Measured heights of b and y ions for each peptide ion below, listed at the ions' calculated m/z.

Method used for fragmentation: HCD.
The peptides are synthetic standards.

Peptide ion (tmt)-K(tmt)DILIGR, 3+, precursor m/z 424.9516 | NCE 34
175.119	22	y1
232.140	4	y2
294.218	5	b1^2
345.224	7	y3
351.731	100	b2^2
408.273	34	b3^2
458.309	10	y4
464.815	54	b4^2
521.357	19	b5^2
549.868	17	b6^2
571.393	29	y5
686.420	5	y6

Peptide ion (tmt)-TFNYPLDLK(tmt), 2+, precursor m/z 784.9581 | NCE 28
331.218	18	b1
376.276	22	y1
478.286	15	b2
489.360	100	y2
592.329	21	b3
604.387	6	y3
717.471	5	y4
755.393	45	b4
814.524	61	y5
965.529	6	b6
977.587	11	y6
1080.556	70	b7
1091.630	11	y7
1193.640	9	b8
1238.698	11	y8

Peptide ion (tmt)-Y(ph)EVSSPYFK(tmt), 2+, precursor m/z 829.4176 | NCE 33
376.276	83	y1
473.200	28	b1
523.344	41	y2
602.242	49	b2
686.407	9	y3
701.311	44	b3
783.460	100	y4
788.343	26	b4
870.492	32	y5
875.375	35	b5
957.524	39	y6
972.428	1	b6
1056.593	17	y7
1135.491	12	b7
1185.635	12	y8
1282.559	12	b8

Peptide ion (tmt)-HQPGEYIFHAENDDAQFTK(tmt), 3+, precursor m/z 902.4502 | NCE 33
367.229	36	b1
376.276	82	y1
389.706	45	b5^2
471.238	100	b6^2
477.323	45	y2
495.288	82	b2
527.780	27	b7^2
601.314	18	b8^2
624.392	55	y3
669.843	45	b9^2
705.362	45	b10^2
752.450	45	y4
752.865	36	y11^2
769.883	18	b11^2
778.405	27	b5
823.488	45	y5
826.905	9	b12^2
938.514	36	y6
941.468	45	b6
941.932	18	b14^2
977.450	9	b15^2
1041.479	9	b16^2
1053.541	18	y7
1054.552	45	b7
1106.031	9	y17^2
1167.584	18	y8
1201.620	55	b8
1296.627	18	y9
1367.664	36	y10

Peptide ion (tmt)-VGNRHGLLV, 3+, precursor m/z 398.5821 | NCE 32
118.086	13	y1
231.170	7	y2
328.706	6	b4^2
329.239	1	b1
397.235	5	b5^2
404.743	1	y7^2
425.746	77	b6^2
482.288	100	b7^2
538.830	17	b8^2
656.404	2	b4

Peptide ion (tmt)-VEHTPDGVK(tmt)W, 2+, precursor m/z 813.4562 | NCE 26
329.239	28	b1
458.281	41	b2
562.355	14	y2
595.340	24	b3
696.388	69	b4
711.411	68	b9^2
718.445	91	y4
908.468	97	b6
930.525	100	y6
1031.572	35	y7
1064.557	20	b8
1168.631	43	y8
1297.674	29	y9